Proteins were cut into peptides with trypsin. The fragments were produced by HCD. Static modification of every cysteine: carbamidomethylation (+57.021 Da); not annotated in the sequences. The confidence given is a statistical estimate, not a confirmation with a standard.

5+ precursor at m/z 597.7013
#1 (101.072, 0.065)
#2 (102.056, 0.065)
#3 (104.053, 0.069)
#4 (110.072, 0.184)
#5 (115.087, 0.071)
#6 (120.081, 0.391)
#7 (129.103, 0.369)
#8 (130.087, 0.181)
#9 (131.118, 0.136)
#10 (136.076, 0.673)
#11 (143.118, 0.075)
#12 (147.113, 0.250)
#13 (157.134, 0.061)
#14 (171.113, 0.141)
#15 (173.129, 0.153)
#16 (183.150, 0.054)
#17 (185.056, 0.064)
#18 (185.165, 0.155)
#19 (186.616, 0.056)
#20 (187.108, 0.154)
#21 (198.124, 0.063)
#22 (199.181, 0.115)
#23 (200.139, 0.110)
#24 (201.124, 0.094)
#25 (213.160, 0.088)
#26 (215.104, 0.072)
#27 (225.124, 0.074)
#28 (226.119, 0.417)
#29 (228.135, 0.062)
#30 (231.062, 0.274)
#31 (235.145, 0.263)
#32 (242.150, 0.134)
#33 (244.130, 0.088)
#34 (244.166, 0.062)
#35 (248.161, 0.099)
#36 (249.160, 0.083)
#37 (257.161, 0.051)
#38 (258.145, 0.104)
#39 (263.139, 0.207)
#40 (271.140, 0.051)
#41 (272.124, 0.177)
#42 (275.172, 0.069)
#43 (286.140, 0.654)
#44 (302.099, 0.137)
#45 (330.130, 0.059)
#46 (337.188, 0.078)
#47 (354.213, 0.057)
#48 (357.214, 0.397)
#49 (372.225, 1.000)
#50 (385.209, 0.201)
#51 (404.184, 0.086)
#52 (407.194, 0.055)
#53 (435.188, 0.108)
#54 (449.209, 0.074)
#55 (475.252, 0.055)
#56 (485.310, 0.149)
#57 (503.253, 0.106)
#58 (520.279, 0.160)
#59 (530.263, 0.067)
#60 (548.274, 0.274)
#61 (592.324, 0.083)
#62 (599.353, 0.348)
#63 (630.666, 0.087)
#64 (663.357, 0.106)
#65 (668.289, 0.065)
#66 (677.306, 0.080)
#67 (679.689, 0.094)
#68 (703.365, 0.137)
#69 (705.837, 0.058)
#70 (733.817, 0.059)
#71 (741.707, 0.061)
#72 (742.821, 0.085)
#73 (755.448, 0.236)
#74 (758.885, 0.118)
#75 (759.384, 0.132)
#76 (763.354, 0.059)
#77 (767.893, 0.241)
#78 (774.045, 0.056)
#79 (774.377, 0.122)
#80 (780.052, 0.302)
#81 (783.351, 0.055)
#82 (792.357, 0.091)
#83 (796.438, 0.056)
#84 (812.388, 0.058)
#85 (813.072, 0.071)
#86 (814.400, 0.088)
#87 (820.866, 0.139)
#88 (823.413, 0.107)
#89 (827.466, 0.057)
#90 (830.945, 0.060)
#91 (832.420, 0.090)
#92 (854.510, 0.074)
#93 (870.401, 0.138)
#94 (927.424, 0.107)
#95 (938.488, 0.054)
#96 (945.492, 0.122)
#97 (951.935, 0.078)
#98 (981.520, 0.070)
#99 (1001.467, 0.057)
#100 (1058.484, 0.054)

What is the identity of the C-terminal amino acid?
Residue: lysine (K).

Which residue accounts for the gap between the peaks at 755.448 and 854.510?
The match is valine (V): gap 99.062, residue mass 99.068.

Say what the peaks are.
{"147.113": "y(1) +K", "275.172": "y(2) +Q", "372.225": "y(3) +P", "186.616": "y(3)++", "485.310": "y(4) +L", "599.353": "y(5) +N", "755.448": "y(7) +GV", "854.510": "y(8) +V", "830.945": "y(15)++", "945.492": "y(18)++ +GTA", "630.666": "y(18)+++", "679.689": "y(19)+++ +F", "703.365": "y(20)+++ +A", "741.707": "y(21)+++ +D", "780.052": "y(22)+++ +N[Deamidated]", "813.072": "y(23)+++ +V", "171.113": "b(2) +LG", "286.140": "b(3) +D", "385.209": "b(4) +V", "548.274": "b(5) +Y", "129.103": "y(1)-H2O", "130.087": "y(1)-NH3", "257.161": "y(2)-H2O", "354.213": "y(3)-H2O", "530.263": "b(5)-H2O", "143.118": "a(2)", "258.145": "a(3)", "357.214": "a(4)", "520.279": "a(5)", "187.108": "int. DV-CO", "198.124": "int. PQ-CO", "200.139": "int. NL-CO", "215.104": "int. DV", "226.119": "int. PQ", "228.135": "int. NL", "231.062": "int. N[Deamidated]D", "235.145": "int. VY-CO", "263.139": "int. VY", "271.140": "int. GVN", "272.124": "int. GDV", "302.099": "int. N[Deamidated]DA", "330.130": "int. VN[Deamidated]D", "435.188": "int. GDVY", "101.072": "Q immonium", "104.053": "M immonium", "110.072": "H immonium", "120.081": "F immonium", "136.076": "Y immonium"}

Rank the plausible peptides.
LGDVYVN[Deamidated]DAFGTAHRAHSSMVGVNLPQK
Estimated confidence: fairly confident
Competing matches: n/a

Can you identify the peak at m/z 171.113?
That's b(2) at m/z 171.113, in other words the first 2 residues (LG), charge 1+.